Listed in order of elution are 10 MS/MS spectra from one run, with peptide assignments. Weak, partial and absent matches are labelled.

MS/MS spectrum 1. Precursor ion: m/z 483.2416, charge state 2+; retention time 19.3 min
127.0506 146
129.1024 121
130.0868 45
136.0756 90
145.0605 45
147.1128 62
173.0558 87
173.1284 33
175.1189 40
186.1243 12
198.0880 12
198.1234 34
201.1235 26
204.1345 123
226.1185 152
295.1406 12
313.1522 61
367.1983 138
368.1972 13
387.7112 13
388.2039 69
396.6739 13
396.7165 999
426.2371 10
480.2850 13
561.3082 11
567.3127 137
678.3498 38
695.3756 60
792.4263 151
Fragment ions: 147.1128 is y1+ +K; 204.1345 is y2+ +G; 367.1983 is y3+ +Y; 480.2850 is y4+ +I; 567.3127 is y5+ +S; 695.3756 is y6+ +Q; 792.4263 is y7+ +P; 396.7165 is y7++; 173.0558 is b2+ +GD; 129.1024 is y1-H2O+; 130.0868 is y1-NH3+; 186.1243 is y2-H2O+; 678.3498 is y6-NH3+; 387.7112 is y7-H2O++; 388.2039 is y7-NH3++; 145.0605 is a2+; 173.1284 is SI-CO internal; 198.1234 is PQ-CO internal; 201.1235 is SI internal; 226.1185 is PQ internal; 295.1406 is PQS-H2O internal; 313.1522 is PQS internal; 426.2371 is PQSI internal; 136.0756 is imm(Y)
Best hit: GDPQSIYGK picked at isotope +1 - confident, 99%

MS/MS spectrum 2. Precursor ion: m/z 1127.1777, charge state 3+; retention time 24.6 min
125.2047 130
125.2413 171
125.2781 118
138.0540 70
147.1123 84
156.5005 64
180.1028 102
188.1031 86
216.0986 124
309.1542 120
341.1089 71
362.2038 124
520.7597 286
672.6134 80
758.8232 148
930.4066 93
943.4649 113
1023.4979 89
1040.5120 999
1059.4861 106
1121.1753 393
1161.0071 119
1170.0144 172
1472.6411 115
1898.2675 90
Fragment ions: 147.1123 is y1+ +K; 362.2038 is y3+ +TN; 943.4649 is y8+; 1040.5120 is y9+ +P; 520.7597 is y9++; 216.0986 is b2+ +NT; 1059.4861 is b9+; 1170.0144 is b22++; 1023.4979 is y9-NH3+; 758.8232 is b14-NH3++; 1161.0071 is b22-H2O++; 188.1031 is a2+; 1121.1753 is prec-NH3+++; 309.1542 is PPN internal
Best hit: NTINSERDESENGSLLM(ox)NGSSSPPNNQQTNK picked at isotope +1 - possible, 55%; else something else - possible, 45%

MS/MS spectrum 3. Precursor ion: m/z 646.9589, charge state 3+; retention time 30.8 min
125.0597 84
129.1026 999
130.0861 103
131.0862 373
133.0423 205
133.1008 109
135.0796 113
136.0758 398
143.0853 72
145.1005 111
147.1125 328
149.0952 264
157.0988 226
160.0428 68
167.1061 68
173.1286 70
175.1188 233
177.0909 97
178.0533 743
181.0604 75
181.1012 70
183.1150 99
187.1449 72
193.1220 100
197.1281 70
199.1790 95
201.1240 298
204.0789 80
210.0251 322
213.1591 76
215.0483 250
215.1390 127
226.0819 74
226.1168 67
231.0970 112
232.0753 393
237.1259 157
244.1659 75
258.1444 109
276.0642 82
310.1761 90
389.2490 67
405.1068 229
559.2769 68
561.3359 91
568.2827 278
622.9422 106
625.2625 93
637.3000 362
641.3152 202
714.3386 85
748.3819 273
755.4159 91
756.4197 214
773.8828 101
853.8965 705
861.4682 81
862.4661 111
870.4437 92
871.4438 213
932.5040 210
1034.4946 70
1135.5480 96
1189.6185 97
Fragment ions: 147.1125 is y1+ +K; 389.2490 is y3+ +NK; 748.3819 is y6+ +TEE; 861.4682 is y7+ +L; 932.5040 is y8+ +A; 773.8828 is y13++; 853.8965 is y14++ +C(cam); 622.9422 is y15+++ +C(cam); 232.0753 is b2+ +AC(cam); 129.1026 is y1-H2O+; 130.0861 is y1-NH3+; 204.0789 is a2+; 405.1068 is C(cam)DE internal; 133.0423 is imm(C(cam)); 862.4661 is y7+ iso1
Best hit: AC(cam)C(cam)DEIEQALTEENKK picked at isotope +1 - confident, 99%

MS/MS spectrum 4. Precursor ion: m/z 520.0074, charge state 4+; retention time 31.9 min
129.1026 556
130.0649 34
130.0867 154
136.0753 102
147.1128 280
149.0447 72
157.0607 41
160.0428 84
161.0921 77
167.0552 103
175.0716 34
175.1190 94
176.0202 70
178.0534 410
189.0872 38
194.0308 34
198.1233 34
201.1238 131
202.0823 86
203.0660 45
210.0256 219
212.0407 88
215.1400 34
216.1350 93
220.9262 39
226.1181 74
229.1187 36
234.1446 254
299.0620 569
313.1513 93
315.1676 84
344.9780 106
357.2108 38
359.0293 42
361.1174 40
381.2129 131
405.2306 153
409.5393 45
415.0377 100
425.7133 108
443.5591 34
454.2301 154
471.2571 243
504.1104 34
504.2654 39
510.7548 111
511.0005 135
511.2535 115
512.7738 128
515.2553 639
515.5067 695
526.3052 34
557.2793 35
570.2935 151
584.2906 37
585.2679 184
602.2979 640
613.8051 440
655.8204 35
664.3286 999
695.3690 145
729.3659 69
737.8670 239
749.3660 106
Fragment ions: 147.1128 is y1+ +K; 234.1446 is y2+ +S; 381.2129 is y3+ +F; 695.3690 is y6+ +SNL; 512.7738 is y9++ +SNK; 570.2935 is y10++ +D; 613.8051 is y11++ +S; 409.5393 is y11+++; 664.3286 is y12++ +T; 737.8670 is y13++ +F; 357.2108 is b3+ +KLD; 471.2571 is b4+ +N; 602.2979 is b5+ +M; 749.3660 is b6+ +F; 425.7133 is b7++ +T; 129.1026 is y1-H2O+; 130.0867 is y1-NH3+; 216.1350 is y2-H2O+; 504.2654 is y9-NH3++; 655.8204 is y12-NH3++; 454.2301 is b4-NH3+; 584.2906 is b5-H2O+; 585.2679 is b5-NH3+; 515.2553 is prec-H2O++++; 515.5067 is prec-NH3++++; 161.0921 is TS-CO internal; 175.0716 is SD-CO internal; 189.0872 is TS internal; 201.1238 is LD-CO internal; 202.0823 is SN internal; 203.0660 is SD internal; 229.1187 is LD internal; 315.1676 is SNL internal; 361.1174 is DNM internal
Best hit: KLDNMFTSDSNKSNLFSK picked at isotope +1 - confident, 99%

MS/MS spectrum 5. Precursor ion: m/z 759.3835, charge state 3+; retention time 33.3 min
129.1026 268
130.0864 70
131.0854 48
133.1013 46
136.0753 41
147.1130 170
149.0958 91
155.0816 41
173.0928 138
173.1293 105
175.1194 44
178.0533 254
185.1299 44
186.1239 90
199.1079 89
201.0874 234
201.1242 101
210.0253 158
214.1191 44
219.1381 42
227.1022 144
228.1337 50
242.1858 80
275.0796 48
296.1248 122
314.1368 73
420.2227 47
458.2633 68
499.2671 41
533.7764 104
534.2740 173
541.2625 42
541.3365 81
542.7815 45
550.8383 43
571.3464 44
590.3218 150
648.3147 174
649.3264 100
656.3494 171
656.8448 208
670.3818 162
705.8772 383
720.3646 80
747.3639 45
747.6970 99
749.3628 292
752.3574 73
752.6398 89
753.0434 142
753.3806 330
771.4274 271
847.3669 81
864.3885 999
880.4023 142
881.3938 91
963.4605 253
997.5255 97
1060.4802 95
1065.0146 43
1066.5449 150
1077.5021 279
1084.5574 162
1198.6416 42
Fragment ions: 147.1130 is y1+ +K; 534.2740 is y4+ +C(cam)NL; 648.3147 is y5+ +N; 749.3628 is y6+ +T; 864.3885 is y7+ +D; 963.4605 is y8+ +V; 1077.5021 is y9+ +N; 752.3574 is y13++; 201.0874 is b2+ +AE; 541.3365 is b5+ +LKV; 670.3818 is b6+ +E; 771.4274 is b7+ +T; 997.5255 is b9+ +PE; 499.2671 is b9++; 1084.5574 is b10+ +S; 542.7815 is b10++; 656.3494 is b12++ +LN; 705.8772 is b13++ +V; 129.1026 is y1-H2O+; 130.0864 is y1-NH3+; 242.1858 is y2-H2O+; 847.3669 is y7-NH3+; 1060.4802 is y9-NH3+; 1066.5449 is b10-H2O+; 533.7764 is b10-H2O++; 590.3218 is b11-H2O++; 173.0928 is a2+; 753.0434 is prec-NH3+++; 173.1293 is SL-CO internal; 186.1239 is NV-CO internal; 199.1079 is TP internal; 201.1242 is SL internal; 214.1191 is NV internal; 227.1022 is PE internal; 228.1337 is LN internal; 275.0796 is NC(cam) internal; 296.1248 is PES-H2O internal; 314.1368 is PES internal; 458.2633 is KVET internal; 541.2625 is PESLN internal; 656.8448 is b12++ iso1; 753.3806 is prec-NH3+++ iso1
Best hit: AELKVETPESLNVDTNC(cam)NLK picked at isotope +2 - confident, 99%

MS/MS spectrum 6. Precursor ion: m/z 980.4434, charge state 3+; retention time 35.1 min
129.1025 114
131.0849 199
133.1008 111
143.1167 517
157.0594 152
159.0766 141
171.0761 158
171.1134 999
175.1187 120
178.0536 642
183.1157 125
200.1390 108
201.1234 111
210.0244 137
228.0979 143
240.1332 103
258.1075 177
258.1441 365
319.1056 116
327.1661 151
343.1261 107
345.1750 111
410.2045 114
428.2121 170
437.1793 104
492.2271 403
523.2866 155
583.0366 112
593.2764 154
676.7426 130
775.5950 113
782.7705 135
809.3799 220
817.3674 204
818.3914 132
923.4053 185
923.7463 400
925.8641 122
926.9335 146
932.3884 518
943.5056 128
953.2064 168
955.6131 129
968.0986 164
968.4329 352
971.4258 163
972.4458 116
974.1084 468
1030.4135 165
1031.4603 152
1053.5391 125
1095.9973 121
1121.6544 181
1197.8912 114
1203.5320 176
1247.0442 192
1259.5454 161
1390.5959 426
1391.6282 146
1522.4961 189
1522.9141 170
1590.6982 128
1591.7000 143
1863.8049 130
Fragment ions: 492.2271 is y4+; 593.2764 is y5+ +T; 817.3674 is y7+ +SH; 932.3884 is y8+ +D; 1031.4603 is y9+ +V; 1259.5454 is y11+ +NN; 1390.5959 is y12+ +M; 1590.6982 is y14+ +SI; 1863.8049 is y17+ +DSA; 1203.5320 is y22++; 1247.0442 is y23++ +S; 171.1134 is b2+ +VA; 258.1441 is b3+ +S; 345.1750 is b4+ +S; 129.1025 is y1-H2O+; 923.4053 is y17-H2O++; 240.1332 is b3-H2O+; 327.1661 is b4-H2O+; 428.2121 is b5-H2O+; 143.1167 is a2+; 974.1084 is prec-H2O+++; 159.0766 is AS internal; 201.1234 is SI internal; 1591.7000 is y14+ iso1
Best hit: VASSTSSENLVDSASIMNNVDSHTSEEK picked at isotope +1 - confident, 98%

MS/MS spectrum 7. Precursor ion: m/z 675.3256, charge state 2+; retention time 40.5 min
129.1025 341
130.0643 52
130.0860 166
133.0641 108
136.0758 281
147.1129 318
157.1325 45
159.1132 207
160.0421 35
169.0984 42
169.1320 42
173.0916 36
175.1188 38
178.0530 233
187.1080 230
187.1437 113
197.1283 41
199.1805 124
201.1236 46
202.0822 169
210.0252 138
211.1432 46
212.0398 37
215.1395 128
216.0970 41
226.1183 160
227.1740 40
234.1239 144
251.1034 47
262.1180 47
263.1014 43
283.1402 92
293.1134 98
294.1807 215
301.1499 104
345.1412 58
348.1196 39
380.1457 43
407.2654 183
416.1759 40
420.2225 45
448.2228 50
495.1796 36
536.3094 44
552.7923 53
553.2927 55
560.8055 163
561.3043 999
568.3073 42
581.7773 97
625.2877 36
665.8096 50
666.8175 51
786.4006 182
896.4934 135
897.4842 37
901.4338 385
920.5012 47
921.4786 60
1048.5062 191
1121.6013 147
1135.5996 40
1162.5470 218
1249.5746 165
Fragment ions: 147.1129 is y1+ +K; 294.1807 is y2+ +F; 407.2654 is y3+ +L; 536.3094 is y4+ +E; 786.4006 is y6+ +SY; 901.4338 is y7+ +D; 1048.5062 is y8+ +F; 1162.5470 is y9+ +N; 581.7773 is y9++; 1249.5746 is y10+ +S; 625.2877 is y10++; 187.1080 is b2+ +VS; 301.1499 is b3+ +N; 448.2228 is b4+ +F; 129.1025 is y1-H2O+; 130.0860 is y1-NH3+; 169.0984 is b2-H2O+; 283.1402 is b3-H2O+; 159.1132 is a2+; 420.2225 is a4+; 665.8096 is prec-H2O++; 202.0822 is SN internal; 234.1239 is NF-CO internal; 251.1034 is SY internal; 262.1180 is NF internal; 263.1014 is FD internal; 293.1134 is YE internal; 380.1457 is SYE internal; 136.0758 is imm(Y)
Best hit: VSNFDSYELFK picked at isotope +1 - confident, 99%

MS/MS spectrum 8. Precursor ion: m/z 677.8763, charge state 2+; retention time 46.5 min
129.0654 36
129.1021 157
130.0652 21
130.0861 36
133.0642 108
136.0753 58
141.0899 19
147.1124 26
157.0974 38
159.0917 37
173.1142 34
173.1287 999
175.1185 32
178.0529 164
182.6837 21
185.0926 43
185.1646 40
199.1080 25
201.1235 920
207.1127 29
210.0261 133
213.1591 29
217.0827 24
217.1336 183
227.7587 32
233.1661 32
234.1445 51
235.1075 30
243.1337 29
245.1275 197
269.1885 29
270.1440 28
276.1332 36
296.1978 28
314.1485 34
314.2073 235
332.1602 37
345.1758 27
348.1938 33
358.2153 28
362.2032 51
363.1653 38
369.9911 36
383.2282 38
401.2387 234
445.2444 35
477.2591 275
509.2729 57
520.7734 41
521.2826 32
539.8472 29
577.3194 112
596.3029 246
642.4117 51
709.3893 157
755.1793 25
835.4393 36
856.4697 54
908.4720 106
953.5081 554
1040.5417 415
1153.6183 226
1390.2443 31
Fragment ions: 147.1124 is y1+ +K; 234.1445 is y2+ +S; 362.2032 is y3+ +Q; 509.2729 is y4+ +F; 596.3029 is y5+ +S; 709.3893 is y6+ +I; 953.5081 is y8+ +PF; 477.2591 is y8++; 1040.5417 is y9+ +S; 520.7734 is y9++; 1153.6183 is y10+ +I; 577.3194 is y10++; 201.1235 is b2+ +SI; 314.2073 is b3+ +I; 401.2387 is b4+ +S; 129.1021 is y1-H2O+; 130.0861 is y1-NH3+; 345.1758 is y3-NH3+; 296.1978 is b3-H2O+; 383.2282 is b4-H2O+; 173.1287 is a2+; 157.0974 is SP-CO internal; 185.0926 is SP internal; 207.1127 is SF-CO internal; 217.1336 is PF-CO internal; 235.1075 is SF internal; 245.1275 is PF internal; 276.1332 is FQ internal; 314.1485 is SPF-H2O internal; 332.1602 is SPF internal; 348.1938 is FIS internal; 358.2153 is PFI internal; 363.1653 is SFQ internal; 445.2444 is ISPF internal
Best hit: SIISPFISFQSK picked at isotope +1 - confident, 99%

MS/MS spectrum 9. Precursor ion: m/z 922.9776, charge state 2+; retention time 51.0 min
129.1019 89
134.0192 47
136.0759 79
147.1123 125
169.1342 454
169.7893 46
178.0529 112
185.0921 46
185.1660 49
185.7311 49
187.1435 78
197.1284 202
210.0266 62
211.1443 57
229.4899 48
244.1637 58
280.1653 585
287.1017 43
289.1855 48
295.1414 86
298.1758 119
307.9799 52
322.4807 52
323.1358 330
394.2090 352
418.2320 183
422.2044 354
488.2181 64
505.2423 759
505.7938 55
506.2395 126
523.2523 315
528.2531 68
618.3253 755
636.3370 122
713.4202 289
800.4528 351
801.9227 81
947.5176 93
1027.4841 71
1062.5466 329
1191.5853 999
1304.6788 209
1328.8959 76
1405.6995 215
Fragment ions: 147.1123 is y1+ +K; 289.1855 is y3+ +AA; 418.2320 is y4+ +E; 713.4202 is y7+ +PVV; 800.4528 is y8+ +S; 947.5176 is y9+ +F; 1062.5466 is y10+ +D; 1191.5853 is y11+ +E; 1304.6788 is y12+ +I; 1405.6995 is y13+ +T; 129.1019 is y1-H2O+; 323.1358 is b3-NH3+; 422.2044 is b4-NH3+; 523.2523 is b5-NH3+; 636.3370 is b6-NH3+; 1027.4841 is b9-NH3+; 169.1342 is PV-CO internal; 185.0921 is SP internal; 197.1284 is PV internal; 280.1653 is PVT-H2O internal; 298.1758 is PVT internal
Best hit: QNPVTIEDFSPVVEAAK picked at isotope +1 - confident, 99%

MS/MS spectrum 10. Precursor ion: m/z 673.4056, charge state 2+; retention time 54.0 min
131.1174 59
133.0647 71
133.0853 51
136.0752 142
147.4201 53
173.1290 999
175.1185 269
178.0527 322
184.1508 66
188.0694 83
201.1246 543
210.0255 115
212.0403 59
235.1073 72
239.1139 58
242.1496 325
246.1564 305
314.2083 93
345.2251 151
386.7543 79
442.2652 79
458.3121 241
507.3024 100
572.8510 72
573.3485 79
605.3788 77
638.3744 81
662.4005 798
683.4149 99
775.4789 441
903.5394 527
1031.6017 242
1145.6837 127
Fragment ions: 175.1185 is y1+ +R; 246.1564 is y2+ +A; 345.2251 is y3+ +V; 458.3121 is y4+ +L; 605.3788 is y5+ +F; 662.4005 is y6+ +G; 775.4789 is y7+ +L; 903.5394 is y8+ +Q; 1031.6017 is y9+ +Q; 572.8510 is y10++ +L; 201.1246 is b2+ +SI; 314.2083 is b3+ +L; 442.2652 is b4+ +Q; 683.4149 is b6+ +QL; 173.1290 is a2+; 242.1496 is LQ internal; 573.3485 is y10++ iso1
Best hit: SILQQLGFLVAR picked at isotope +1 - confident, 99%

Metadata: Source species: Dictyostelium discoideum. Recorded for this sample: strain: AX3; genotype: wild type; treatment: immunoprecipitation with anti-O-Ser-fucose antibody; extract: anti-FOS immunoprecipitate. Protease used: trypsin. Data were collected with HCD fragmentation on Q Exactive Plus.